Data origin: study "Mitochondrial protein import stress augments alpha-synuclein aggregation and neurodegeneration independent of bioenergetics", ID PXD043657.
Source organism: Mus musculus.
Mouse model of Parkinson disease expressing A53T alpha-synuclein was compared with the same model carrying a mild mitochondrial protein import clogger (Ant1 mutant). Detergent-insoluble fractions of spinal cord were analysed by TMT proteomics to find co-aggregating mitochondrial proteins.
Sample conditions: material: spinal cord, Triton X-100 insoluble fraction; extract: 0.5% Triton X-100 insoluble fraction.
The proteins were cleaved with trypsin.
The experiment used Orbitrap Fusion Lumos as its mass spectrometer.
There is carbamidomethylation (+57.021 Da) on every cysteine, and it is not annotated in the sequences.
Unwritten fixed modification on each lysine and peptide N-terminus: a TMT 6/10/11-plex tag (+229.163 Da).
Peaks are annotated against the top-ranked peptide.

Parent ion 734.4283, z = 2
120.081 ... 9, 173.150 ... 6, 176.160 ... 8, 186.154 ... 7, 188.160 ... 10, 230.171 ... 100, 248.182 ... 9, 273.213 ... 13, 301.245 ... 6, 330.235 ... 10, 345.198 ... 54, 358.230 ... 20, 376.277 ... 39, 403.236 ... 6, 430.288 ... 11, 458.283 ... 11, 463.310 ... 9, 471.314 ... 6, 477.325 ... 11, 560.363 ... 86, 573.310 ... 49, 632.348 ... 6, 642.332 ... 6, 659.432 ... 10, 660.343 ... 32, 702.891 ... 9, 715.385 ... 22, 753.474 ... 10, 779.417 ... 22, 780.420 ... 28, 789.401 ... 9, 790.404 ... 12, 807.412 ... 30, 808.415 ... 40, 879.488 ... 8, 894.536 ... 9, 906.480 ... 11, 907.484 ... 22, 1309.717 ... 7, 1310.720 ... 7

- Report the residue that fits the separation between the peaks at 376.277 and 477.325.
  Peak-to-peak difference 101.048; matches threonine (T), residue mass 101.048.

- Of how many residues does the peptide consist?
  Number of residues: 8.

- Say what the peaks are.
  y1 at 376.277, y2 at 477.325, y4 at 753.474, b1 at 358.230, b2 at 471.314, b4 at 715.385, a1 at 330.235, intact tag at 230.171

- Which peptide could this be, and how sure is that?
  QLEDYLTK (0.99)
Looks chimeric with: DIDSFVPSK (2+), giving b2 at 458.283, y2 at 463.310, y3 at 560.363, b3 at 573.310, y4 at 659.432, b4 at 660.343, b5 at 807.412, b6 at 906.480